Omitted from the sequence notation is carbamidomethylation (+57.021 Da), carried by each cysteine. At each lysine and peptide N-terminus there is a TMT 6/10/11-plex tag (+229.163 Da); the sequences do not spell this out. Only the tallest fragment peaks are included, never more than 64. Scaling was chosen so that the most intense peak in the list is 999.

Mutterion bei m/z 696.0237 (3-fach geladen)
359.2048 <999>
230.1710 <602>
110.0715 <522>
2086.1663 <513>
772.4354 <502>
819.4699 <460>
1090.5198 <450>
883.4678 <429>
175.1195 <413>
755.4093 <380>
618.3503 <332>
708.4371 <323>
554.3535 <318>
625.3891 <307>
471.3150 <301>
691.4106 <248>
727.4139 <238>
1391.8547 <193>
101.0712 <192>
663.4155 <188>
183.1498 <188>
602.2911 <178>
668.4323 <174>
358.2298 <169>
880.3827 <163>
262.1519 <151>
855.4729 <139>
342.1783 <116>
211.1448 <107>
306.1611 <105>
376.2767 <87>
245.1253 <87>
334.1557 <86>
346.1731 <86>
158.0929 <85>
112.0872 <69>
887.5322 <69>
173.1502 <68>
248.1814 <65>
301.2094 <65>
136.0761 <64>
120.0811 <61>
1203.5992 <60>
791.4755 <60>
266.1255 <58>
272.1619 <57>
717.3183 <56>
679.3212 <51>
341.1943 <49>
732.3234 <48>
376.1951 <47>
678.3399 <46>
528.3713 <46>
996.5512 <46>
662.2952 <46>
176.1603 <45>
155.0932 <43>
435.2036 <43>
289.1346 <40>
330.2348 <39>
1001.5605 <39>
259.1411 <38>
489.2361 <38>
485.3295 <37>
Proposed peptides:
  QLM[Oxidation]HQLPIYDQDPSR	almost certain, 99%
Chemical formula: C88[13C]4H145N24[15N]O28S | Calculated monoisotopic mass: 2085.0516 Da | Protein match: LIM and cysteine-rich domains protein 1 (LMCD1, Q9NZU5) | Location: 156-170 | Organism: Homo sapiens | Residues the ladder does not order: P7-I8, Q11-D12
Fragment matches: imm. Q at 101.0712; imm. H at 110.0715; imm. R-17 at 112.0872; imm. Y at 136.0761; y1-17 at 158.0929; y1 at 175.1195; int. LP-28 at 183.1498; int. LP at 211.1448; cleaved tag at 230.1710; y2-17 at 245.1253; y2 at 262.1519; int. HQ at 266.1255; a1 at 330.2348; y3-18 at 341.1943; y3-17 at 342.1783; b1 at 358.2298; y3 at 359.2048; b2 at 471.3150; int. PIYD at 489.2361; b3-64 at 554.3535; y5 at 602.2911; b3 at 618.3503; b4-64 at 691.4106; y6 at 717.3183; a4 at 727.4139; int. PIYDQD at 732.3234; b4 at 755.4093; b5-64 at 819.4699; a5 at 855.4729; y7 at 880.3827; b5 at 883.4678; b6 at 996.5512; y9 at 1090.5198; y10 at 1203.5992

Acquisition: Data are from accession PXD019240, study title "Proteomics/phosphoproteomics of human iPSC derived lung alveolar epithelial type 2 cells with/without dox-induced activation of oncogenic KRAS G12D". The sample was prepared from Homo sapiens. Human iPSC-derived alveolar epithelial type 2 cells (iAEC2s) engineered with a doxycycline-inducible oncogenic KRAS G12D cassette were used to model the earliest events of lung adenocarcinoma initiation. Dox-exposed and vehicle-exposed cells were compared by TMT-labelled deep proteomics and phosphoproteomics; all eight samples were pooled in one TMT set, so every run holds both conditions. Experimental condition: strain: iPSC line with NKX2-1 GFP and SFTPC tdTomato reporters; material: iPSC-derived alveolar epithelial type 2 cells; genotype: doxycycline-inducible KRAS G12D in AAVS1; extract: whole proteome; tmt mix: doxycycline vs vehicle. Protein cleavage by trypsin. The peptides were measured on Q Exactive HF-X. Fragment peaks have been charge-reduced to 1+ wherever their charge could be determined.